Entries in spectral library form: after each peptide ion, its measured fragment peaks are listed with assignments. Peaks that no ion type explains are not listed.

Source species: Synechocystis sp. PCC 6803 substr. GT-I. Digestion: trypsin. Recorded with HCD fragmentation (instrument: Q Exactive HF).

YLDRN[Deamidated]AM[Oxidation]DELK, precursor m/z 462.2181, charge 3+
[102.055 28] E immonium
[129.102 106] y1-H2O
[130.086 84] y1-NH3
[136.076 999] Y immonium
[147.113 164] y1
[249.160 224] a2
[260.197 113] y2
[277.155 25] b2
[332.159 20] b5^2
[371.229 22] y3-H2O
[387.163 66] int(DRN[Deamidated])
[389.239 29] y3
[465.239 26] y8-CH4SO^2
[497.237 32] y8^2
[500.247 71] int(LDRN[Deamidated])
[504.265 43] y4
[522.751 136] y9-CH4SO^2
[546.242 10] y9-NH3^2
[554.751 199] y9^2
[579.294 199] y10-CH4SO^2
[587.301 11] y5-CH4SO
[602.287 11] y10-H2O^2
[611.293 216] y10^2
[658.339 30] y6-CH4SO
[722.335 47] y6
[734.347 10] b6
[837.367 13] y7
Confidence in the match: very strong, 99%

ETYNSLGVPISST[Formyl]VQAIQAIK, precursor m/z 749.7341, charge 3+
[183.149 725] int(PI-CO)
[201.123 107] int(SL)
[211.144 383] int(PI)
[213.087 93] b2-H2O
[260.197 119] y2
[278.114 116] int(YN)
[280.166 138] int(PIS-H2O)
[298.176 342] int(PIS)
[313.187 168] int(QAI)
[331.234 246] y3
[384.224 84] int(AIQA)
[442.265 78] y4-NH3
[459.293 291] y4
[490.195 74] b4-H2O
[572.377 273] y5
[577.225 175] b5-H2O
[643.414 505] y6
[690.307 89] b6-H2O
[692.396 403] y13^2
[747.331 215] b7-H2O
[754.447 215] y7-NH3
[765.343 150] b7
[771.473 607] y7
[836.417 76] a8
[846.400 283] b8-H2O
[847.387 366] b8-NH3
[864.410 302] b8
[870.541 296] y8
[981.574 163] y9-H2O
[999.584 139] y9
[1086.616 326] y10
[1173.647 999] y11
[1286.732 128] y12
[1383.787 224] y13
Confidence in the match: strong, 85%